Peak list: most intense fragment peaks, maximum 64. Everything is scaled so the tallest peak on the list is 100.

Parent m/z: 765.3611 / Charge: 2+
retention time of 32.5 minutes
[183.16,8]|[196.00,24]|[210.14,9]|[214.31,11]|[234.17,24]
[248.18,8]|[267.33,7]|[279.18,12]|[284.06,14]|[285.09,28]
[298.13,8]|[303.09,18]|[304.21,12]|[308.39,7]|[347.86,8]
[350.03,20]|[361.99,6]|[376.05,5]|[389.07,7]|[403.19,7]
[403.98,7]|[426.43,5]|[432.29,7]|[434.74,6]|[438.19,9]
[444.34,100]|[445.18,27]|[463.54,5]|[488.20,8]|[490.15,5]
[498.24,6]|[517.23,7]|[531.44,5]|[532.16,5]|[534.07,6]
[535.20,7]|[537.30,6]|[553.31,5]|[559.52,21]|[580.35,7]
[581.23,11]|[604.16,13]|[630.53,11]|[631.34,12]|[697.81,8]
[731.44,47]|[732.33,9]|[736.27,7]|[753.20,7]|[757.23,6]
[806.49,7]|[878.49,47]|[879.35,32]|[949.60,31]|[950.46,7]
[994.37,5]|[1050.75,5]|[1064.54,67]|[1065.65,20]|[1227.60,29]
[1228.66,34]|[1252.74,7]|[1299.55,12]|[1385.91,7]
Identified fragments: 234.17 (y2); 285.09 (b4-H2O); 303.09 (b4); 426.43 (y4-H2O); 438.19 (a5); 444.34 (y4); 445.18 (y4 isotope); 553.31 (a6); 559.52 (y5); 581.23 (b6); 630.53 (y6); 731.44 (y7); 732.33 (y7 isotope); 878.49 (y8); 879.35 (y8 isotope); 949.60 (y9); 950.46 (y9 isotope); 1064.54 (y10); 1065.65 (y10 isotope); 1227.60 (y11)
What it could be:
  GSSAYDAFTADPISK, very strong, 99%
Chemical formula: C67H100N16O25; Calculated mass: 1528.7046 Da; Precursor mass error: +2.0 ppm; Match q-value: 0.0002; Order taken from the database: G1-A4, P12-I13, S14-K15

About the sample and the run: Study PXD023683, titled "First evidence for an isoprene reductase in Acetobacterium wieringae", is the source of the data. Sample details: organism: enrichment culture (Acetobacterium wieringae and Comamonas sp.); material: cells; medium: H2/bicarbonate minimal medium; treatment: no isoprene; time: 10 days. Proteolytic enzyme: trypsin. Measured on Orbitrap Fusion Lumos (HCD). Fragment masses are of low resolution, good to about 0.5 m/z.